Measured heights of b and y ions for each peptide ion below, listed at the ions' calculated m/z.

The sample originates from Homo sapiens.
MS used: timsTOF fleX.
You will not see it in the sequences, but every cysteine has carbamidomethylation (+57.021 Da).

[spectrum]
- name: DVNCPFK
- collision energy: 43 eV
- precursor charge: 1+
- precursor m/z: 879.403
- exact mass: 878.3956
MZ,Abund,Annotation
294.181,68,y2
329.146,57,b3
391.234,100,y3
489.176,57,b4
551.265,46,y4
665.308,98,y5
733.297,31,b6
764.376,37,y6

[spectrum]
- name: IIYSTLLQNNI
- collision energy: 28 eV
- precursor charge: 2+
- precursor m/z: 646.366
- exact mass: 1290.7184
MZ,Abund,Annotation
360.188,100,y3
477.271,55,b4
601.330,56,y5
691.403,48,b6
804.487,30,b7
1160.631,32,b10

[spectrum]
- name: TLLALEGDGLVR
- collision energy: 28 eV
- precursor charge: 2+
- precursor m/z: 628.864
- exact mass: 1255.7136
MZ,Abund,Annotation
215.139,37,b2
444.293,28,y4
512.344,28,b5
616.341,100,y6
641.387,42,b6
745.384,34,y7
858.468,25,y8
929.505,39,y9
1042.589,23,y10

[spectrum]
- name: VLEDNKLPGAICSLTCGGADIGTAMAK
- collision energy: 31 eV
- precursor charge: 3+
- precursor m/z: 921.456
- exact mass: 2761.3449
MZ,Abund,Annotation
349.190,59,y3
457.229,56,b4
521.275,26,y5
575.827,76,b11++
578.297,55,y6
626.787,88,y13++
655.842,66,b12++
691.381,52,y7
699.358,64,b13++
699.367,70,b6
755.900,81,b14++
806.408,29,y8
806.424,81,b15++
806.860,87,y16++
812.451,58,b7
863.402,69,y17++
886.440,81,b16++
909.504,57,b8
914.950,100,b17++
934.466,38,y10
943.461,86,b18++
966.525,56,b9
975.958,23,y20++
978.979,81,b19++
991.488,64,y11
1036.493,65,b20++
1037.563,83,b10
1093.035,59,b21++
1096.547,68,y22++
1121.546,76,b22++
1150.647,11,b11
1151.518,60,y12
1172.070,76,b23++
1211.082,34,y24++
1252.566,48,y13
1273.108,90,b25++
1365.650,31,y14

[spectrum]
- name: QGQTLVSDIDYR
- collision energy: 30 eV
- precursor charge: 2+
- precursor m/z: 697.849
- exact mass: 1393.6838
MZ,Abund,Annotation
314.146,58,b3
338.182,54,y2
415.194,76,b4
528.278,36,b5
566.293,59,y4
627.346,46,b6
681.320,59,y5
714.378,47,b7
768.352,98,y6
867.421,100,y7
942.489,44,b9
980.505,57,y8
1057.516,41,b10
1081.552,60,y9

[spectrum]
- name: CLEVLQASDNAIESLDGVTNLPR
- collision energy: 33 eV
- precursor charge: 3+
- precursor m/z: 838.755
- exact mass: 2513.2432
MZ,Abund,Annotation
272.172,84,y2
274.122,18,b2
403.165,42,b3
499.299,9,y4
502.233,55,b4
536.293,100,y10++
600.346,36,y5
615.317,38,b5
699.415,36,y6
743.376,20,b6
756.436,49,y7
814.413,41,b7
871.463,68,y8
984.547,40,y9
1007.016,67,y19++
1016.472,40,b9
1056.550,23,y20++
1071.579,39,y10
1121.072,23,y21++
1201.552,45,b11
1314.636,36,b12

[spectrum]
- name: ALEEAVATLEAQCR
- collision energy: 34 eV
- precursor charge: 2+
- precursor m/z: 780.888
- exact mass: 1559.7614
MZ,Abund,Annotation
443.214,18,b4
463.208,35,y3
514.251,50,b5
534.245,25,y4
613.319,21,b6
663.288,22,y5
684.356,20,b7
776.372,27,y6
785.404,22,b8
877.420,32,y7
898.488,3,b9
948.457,100,y8
1027.531,15,b10
1047.525,29,y9
1098.568,6,b11
1118.562,16,y10
1247.605,10,y11

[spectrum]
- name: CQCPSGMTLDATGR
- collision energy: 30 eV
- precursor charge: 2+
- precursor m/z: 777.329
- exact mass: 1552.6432
MZ,Abund,Annotation
289.096,78,b2
404.225,69,y4
449.127,100,b3
690.233,50,b6
733.384,63,y7
864.424,71,y8
921.446,49,y9
1035.406,53,b9
1105.531,44,y11
1221.470,57,b11
1265.561,50,y12
1322.517,40,b12

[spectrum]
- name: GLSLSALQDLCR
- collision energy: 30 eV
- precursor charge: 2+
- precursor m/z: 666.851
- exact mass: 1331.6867
MZ,Abund,Annotation
258.145,28,b3
335.150,60,y2
371.229,23,b4
448.234,64,y3
458.261,50,b5
529.298,34,b6
563.261,92,y4
642.382,47,b7
691.319,100,y5
770.441,28,b8
804.403,100,y6
875.440,65,y7
962.472,91,y8
998.552,33,b10
1075.556,5,y9
1158.582,13,b11
1162.589,13,y10

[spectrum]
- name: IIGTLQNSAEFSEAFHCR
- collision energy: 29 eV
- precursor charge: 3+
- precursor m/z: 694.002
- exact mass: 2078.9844
MZ,Abund,Annotation
227.175,45,b2
335.150,10,y2
385.245,20,b4
410.182,16,y6++
472.209,26,y3
498.329,29,b5
619.277,25,y4
626.387,21,b6
627.272,26,y10++
670.788,34,y11++
690.314,20,y5
727.810,26,y12++
740.430,13,b7
791.839,39,y13++
819.357,19,y6
848.381,3,y14++
898.905,25,y15++
906.389,20,y7
927.415,100,y16++
983.957,25,y17++
1027.542,12,b10
1053.457,10,y8
1174.610,3,b11
1182.500,29,y9
1253.537,18,y10
1340.569,12,y11